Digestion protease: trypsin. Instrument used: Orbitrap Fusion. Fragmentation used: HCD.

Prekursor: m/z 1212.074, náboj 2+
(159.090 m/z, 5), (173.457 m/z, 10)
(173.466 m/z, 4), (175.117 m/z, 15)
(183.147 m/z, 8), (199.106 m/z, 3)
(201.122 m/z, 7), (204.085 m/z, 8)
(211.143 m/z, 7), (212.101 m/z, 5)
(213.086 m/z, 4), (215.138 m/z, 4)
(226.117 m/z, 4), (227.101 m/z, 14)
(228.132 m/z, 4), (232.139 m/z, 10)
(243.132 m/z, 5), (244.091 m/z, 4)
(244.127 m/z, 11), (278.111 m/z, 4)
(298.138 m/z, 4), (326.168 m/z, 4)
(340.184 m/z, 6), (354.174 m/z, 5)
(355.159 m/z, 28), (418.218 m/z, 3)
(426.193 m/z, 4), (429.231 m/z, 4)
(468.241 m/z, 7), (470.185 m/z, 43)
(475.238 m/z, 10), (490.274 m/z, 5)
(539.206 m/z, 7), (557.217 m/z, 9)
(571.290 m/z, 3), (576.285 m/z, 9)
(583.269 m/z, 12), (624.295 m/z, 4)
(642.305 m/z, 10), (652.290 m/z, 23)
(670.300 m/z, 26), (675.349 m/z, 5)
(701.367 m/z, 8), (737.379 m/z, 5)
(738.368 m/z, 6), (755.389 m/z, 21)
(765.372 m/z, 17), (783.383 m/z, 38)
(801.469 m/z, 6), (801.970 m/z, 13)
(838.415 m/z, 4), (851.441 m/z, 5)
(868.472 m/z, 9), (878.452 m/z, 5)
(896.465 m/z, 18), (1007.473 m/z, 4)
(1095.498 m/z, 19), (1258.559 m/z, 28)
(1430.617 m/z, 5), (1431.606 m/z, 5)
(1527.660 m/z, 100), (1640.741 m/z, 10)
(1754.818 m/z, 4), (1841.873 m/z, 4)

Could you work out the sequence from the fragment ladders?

Precursor record: m/z 1212.074 | charge 2+ | neutral mass 2422.133 Da.

With water plus a proton (19.018) as the starting point, the y ladder from the C-terminus reads:
y1 175.117: +156.099 = R
y2 232.139: +57.022 = G
y3 418.218: +186.079 = W
y4 475.238: +57.020 = G
y5 576.285: +101.047 = T
y6 675.349: +99.064 = V
y7 838.415: +163.066 = Y
y9 1095.498: +257.083 = a gap that may be C(+57.02) + P, or E + Q (this step gives no order)
y10 1258.559: +163.061 = Y
y12 1430.617: +172.058 = a gap that may be D + G (this step gives no order)
y13 1527.660: +97.043 = P
y14 1640.741: +113.081 = L/I
Interval from the last y ion to the full peptide (MH+): 782.40 = an unread stretch

b ions read from the N-terminal end; the starting point is a proton (1.007):
b2 211.143: +210.136 = a gap that may be L/I + P (this step gives no order)
b3 340.184: +129.041 = E
b4 468.241: +128.057 = Q
b5 583.269: +115.028 = D
b6 670.300: +87.031 = S
b7 783.383: +113.083 = L/I
b8 896.465: +113.082 = L/I

Together the steps give [210.136]EQDSLLP[172.058]Y[257.083]YVTGWGR, with each open stretch written as its mass. Each L may be isoleucine.

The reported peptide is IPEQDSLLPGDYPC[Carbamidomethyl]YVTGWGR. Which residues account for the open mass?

210.136: IP, 210.137 by calculation
172.058: GD, 172.048 by calculation
257.083: PC[Carbamidomethyl], 257.083 by calculation
Whole peptide: calculated 2422.126 Da, measured 2422.133.

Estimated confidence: confident, 99%
Matched peaks:
159.09  imm W
175.12  y1
183.15  a2
199.11  int PE-28
201.12  int SL
211.14  b2
227.10  int PE
232.14  y2
244.09  int QD
340.18  b3
355.16  int PEQ
418.22  y3
429.23  int DSLL
468.24  b4
470.19  int PEQD
475.24  y4
557.22  int PEQDS
576.29  y5
583.27  b5
642.31  a6
652.29  b6-18
670.30  b6
675.35  y6
755.39  a7
765.37  b7-18
783.38  b7
838.42  y7
868.47  a8
878.45  b8-18
896.47  b8
1095.50  y9
1258.56  y10
1430.62  y12
1527.66  y13
1640.74  y14